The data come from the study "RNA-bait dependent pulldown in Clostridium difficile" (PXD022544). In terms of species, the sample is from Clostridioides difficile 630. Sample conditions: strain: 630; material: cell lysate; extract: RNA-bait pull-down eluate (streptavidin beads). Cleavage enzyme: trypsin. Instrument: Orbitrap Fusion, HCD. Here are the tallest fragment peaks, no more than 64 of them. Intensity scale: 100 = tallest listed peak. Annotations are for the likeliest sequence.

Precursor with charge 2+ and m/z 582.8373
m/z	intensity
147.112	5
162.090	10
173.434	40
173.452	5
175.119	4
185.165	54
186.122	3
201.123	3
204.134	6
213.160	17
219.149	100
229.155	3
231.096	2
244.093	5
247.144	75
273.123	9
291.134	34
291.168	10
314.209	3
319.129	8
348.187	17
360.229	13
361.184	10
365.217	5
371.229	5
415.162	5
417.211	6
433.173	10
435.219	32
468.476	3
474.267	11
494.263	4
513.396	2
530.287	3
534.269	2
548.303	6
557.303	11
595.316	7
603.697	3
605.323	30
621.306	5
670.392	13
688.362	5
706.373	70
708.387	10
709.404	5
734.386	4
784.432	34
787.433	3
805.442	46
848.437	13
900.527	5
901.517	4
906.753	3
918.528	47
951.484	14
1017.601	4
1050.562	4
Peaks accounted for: a2 = 219.149 | b2 = 247.144 | y8 = 706.373 | int. VI-CO = 185.165 | y10 = 918.528 | y9 = 805.442 | y5 = 435.219 | y7 = 605.323 | int. VI = 213.160 | y4 = 348.187 | b3 = 360.229 | y3 = 291.168 | y6 = 548.303 | y2 = 204.134 | y5-H2O = 417.211 | y1 = 147.112 | y8-H2O = 688.362 | int. IVTG = 371.229 | y11 = 1017.601 | int. IVT = 314.209 | y2-H2O = 186.122 | y9-H2O = 787.433 | int. VT = 201.123 | y6-H2O = 530.287
Top hit: FVIVTGLSGSGK
How sure: confident
Alternatives: none close
Mods: none
Error: +4.3 ppm
Bond coverage: 11 of 11
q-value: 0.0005
From protein: Nucleotide-binding protein CD630_34000 (CD630_34000, Q180P8)
Position in protein: 3-14
Taxon: Clostridioides difficile
Residues whose order the peaks leave open: none